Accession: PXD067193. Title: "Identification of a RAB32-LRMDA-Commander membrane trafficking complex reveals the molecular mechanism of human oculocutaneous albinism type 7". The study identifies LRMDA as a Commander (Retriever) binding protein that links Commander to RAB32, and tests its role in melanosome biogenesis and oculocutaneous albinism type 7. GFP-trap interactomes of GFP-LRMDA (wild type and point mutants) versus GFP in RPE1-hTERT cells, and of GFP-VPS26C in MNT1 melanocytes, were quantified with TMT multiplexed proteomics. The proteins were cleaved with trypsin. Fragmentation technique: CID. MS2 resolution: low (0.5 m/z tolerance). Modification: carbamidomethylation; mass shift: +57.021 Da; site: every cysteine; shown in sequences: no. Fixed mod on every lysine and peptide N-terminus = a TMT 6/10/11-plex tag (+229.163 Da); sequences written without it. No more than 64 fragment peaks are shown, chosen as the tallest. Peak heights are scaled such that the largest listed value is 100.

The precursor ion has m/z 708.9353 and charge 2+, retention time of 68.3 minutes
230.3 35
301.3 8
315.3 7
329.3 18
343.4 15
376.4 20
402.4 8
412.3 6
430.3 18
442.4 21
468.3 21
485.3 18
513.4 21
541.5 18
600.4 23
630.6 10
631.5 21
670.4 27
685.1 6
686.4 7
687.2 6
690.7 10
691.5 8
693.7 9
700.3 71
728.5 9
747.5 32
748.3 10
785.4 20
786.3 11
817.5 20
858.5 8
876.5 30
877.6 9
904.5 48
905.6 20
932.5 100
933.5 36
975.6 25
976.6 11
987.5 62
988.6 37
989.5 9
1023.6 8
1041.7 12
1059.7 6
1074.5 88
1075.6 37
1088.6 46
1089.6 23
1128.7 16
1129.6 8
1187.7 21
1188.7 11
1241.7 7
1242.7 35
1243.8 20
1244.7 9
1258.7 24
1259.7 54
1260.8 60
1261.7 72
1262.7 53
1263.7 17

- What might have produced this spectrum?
  1. VLVEFSHK (0.99)

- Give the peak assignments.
  parent-H2O²⁺	700.3
b(6)	904.5
y(7)	1088.6
y(4)	747.5
y(5)	876.5
b(4)	670.4
y(6)	975.6
y(7) iso1	1089.6
y(3)	600.4
b(2)	442.4
a(3) or y(2)	513.4
b(5)	817.5
b(6) iso1	905.6
y(1)	376.4
b(1)	329.3
b(3)	541.5
b(7)	1041.7
y(6) iso1	976.6
y(4) iso1	748.3
y(5) iso1	877.6
b(7)-H2O	1023.6
y(5)-H2O	858.5
a(1)	301.3

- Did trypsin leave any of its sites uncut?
  None were missed.

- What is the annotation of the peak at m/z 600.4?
  m/z 600.4 is labelled y(3), which refers to the last 3 residues (SHK), charge 1+.